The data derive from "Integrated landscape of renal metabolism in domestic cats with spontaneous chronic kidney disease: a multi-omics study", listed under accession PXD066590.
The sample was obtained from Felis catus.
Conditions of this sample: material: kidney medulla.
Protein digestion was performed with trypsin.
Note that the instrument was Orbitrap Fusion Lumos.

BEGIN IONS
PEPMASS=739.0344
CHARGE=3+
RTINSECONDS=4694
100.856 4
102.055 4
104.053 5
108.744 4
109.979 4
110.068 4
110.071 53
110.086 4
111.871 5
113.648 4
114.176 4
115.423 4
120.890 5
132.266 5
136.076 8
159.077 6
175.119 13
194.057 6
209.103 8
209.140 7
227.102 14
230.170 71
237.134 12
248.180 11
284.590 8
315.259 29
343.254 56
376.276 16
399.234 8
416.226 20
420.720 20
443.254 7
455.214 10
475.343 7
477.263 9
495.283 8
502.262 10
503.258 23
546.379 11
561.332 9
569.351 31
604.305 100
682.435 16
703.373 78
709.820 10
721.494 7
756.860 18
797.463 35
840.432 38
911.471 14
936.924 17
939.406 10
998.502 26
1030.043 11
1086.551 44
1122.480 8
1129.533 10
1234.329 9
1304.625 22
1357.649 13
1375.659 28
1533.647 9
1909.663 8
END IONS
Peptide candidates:
* [+229.1629]-IPEIDSSDMSAHVTSPSGR | almost certain
PTMs: a TMT 6/10/11-plex tag on the N-terminus
Molecular formula: C89[13C]4H152N25[15N]O34S
Calculated mass: 2214.0790 Da
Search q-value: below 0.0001
Organism: Felis catus
Neutral mass: 2214.081 Da
Stretches of unproven order: P2-E3, S6-D8, P16-G18
Ion assignments: 175.119 y1, 416.226 y4, 503.258 y5, 604.305 y6, 703.373 y7, 840.432 y8, 420.720 y8^2, 911.471 y9, 998.502 y10, 1129.533 y11, 709.820 y14^2, 1533.647 y15, 936.924 y18^2, 343.254 b1, 569.351 b3, 682.435 b4, 797.463 b5, 1086.551 b8, 1304.625 b10, 1375.659 b11, 756.860 b12^2, 1357.649 b11-18, 315.259 a1, 159.077 internal SA, 209.103 internal AH, 209.140 internal HV-28, 227.102 internal PE, 237.134 internal HV, 455.214 internal PEID, 102.055 E immonium, 104.053 M immonium, 110.071 H immonium, 230.170 cleaved tag